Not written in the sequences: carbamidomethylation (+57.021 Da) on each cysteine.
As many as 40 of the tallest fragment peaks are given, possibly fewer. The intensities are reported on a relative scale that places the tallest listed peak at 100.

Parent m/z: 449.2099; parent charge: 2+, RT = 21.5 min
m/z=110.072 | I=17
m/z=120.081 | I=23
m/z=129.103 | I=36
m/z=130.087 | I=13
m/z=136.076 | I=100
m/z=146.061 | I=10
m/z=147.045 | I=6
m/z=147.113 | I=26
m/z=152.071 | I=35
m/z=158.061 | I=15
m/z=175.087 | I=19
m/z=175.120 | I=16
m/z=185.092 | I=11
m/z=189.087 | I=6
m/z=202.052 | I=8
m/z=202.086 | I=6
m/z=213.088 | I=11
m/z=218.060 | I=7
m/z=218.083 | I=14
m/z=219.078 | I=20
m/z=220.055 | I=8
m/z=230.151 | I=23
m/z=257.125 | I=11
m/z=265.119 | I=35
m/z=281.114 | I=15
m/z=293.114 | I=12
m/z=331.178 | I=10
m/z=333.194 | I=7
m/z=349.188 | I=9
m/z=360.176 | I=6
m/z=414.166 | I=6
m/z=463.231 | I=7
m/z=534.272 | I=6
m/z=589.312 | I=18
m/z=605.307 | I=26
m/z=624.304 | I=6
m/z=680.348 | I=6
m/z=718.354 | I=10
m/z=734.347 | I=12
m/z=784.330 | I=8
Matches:
- YEAANW(ox)K, probability 75%
- none of these, probability 25%
Fragment annotation: immonium Y = 136.076, y1-H2O = 129.103, a2 = 265.119, y5 = 605.307, y1 = 147.113, y1-NH3 = 130.087, y6 = 734.347, b2 = 293.114, AAN internal = 257.125, y2-H2O = 331.178, y2 = 349.188, y3 = 463.231, y4 = 534.272

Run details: The sample under study is from Homo sapiens. Proteins were digested with trypsin. Spectra were recorded on Q Exactive using HCD fragmentation.